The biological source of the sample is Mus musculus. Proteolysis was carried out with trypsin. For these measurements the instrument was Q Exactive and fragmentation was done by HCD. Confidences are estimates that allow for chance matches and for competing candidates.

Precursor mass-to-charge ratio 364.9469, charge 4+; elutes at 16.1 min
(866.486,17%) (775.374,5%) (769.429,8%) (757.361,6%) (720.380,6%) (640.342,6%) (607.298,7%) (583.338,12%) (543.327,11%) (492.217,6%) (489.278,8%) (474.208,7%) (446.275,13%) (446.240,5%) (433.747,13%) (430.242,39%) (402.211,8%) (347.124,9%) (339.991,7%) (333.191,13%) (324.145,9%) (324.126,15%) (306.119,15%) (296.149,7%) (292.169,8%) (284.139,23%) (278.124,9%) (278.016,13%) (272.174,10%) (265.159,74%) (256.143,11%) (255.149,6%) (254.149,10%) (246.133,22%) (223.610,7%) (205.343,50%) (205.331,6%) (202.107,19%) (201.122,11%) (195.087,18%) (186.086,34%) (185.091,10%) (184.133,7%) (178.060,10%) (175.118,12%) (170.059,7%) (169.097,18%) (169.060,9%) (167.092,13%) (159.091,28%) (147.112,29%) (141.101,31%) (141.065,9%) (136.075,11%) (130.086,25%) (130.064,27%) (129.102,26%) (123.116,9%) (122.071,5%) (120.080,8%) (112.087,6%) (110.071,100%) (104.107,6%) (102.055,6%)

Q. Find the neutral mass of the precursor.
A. 1455.758 Da, calculated as (m/z − 1.00728) × 4.

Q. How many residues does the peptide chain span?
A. Length: 13 residues.

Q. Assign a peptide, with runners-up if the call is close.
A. VEGHPAPSVHWLK [0.99]

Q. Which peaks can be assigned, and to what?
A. 110.071 imm. H, 147.112 y1, 159.091 imm. W, 129.102 y1-H2O, 130.086 y1-NH3, 866.486 y7, 433.747 y7^2, 333.191 y5-NH3^2, 446.275 y3, 583.338 y4, 201.122 a2, 769.429 y6, 292.169 y4^2, 607.298 PSVHW internal, 296.149 b6^2, 720.380 PSVHWL internal, 757.361 b8-H2O, 102.055 imm. E, 775.374 b8

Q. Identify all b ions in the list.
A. b6 and b8.

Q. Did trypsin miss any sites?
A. No site was missed.